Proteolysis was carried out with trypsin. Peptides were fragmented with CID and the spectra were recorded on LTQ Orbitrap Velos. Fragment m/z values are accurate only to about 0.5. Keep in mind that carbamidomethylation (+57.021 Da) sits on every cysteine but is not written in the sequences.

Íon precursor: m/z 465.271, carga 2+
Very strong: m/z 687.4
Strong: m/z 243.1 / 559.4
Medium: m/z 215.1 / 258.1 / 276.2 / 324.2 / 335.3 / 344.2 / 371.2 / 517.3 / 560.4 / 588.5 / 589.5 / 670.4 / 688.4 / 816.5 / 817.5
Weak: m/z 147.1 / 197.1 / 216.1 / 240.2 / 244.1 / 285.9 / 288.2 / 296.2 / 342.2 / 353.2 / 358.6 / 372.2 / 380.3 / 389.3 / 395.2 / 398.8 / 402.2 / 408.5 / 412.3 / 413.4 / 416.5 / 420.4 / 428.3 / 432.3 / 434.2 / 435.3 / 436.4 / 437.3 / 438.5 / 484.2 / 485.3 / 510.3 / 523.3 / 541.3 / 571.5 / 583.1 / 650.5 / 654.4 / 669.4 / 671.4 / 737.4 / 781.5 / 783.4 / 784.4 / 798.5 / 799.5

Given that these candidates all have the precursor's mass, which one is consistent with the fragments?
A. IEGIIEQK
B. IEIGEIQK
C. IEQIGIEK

Answer: C
The b and y ion matches total 9 for A, 9 for B and 14 for C.

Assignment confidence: 90%
Peak annotations: 687.4 [y6], 559.4 [y5], 243.1 [b2], 688.4 [y6 M+1], 816.5 [y7], 215.1 [a2], 371.2 [b3], 670.4 [y6-NH3], 344.2 [y6^2], 560.4 [y5 M+1], 817.5 [y7 M+1], 258.1 [y2-H2O], 276.2 [y2], 669.4 [y6-H2O], 484.2 [b4], 798.5 [y7-H2O], 671.4 [y6-NH3 M+1], 783.4 [b7], 654.4 [b6], 389.3 [y3], 485.3 [b4 M+1], 784.4 [b7 M+1]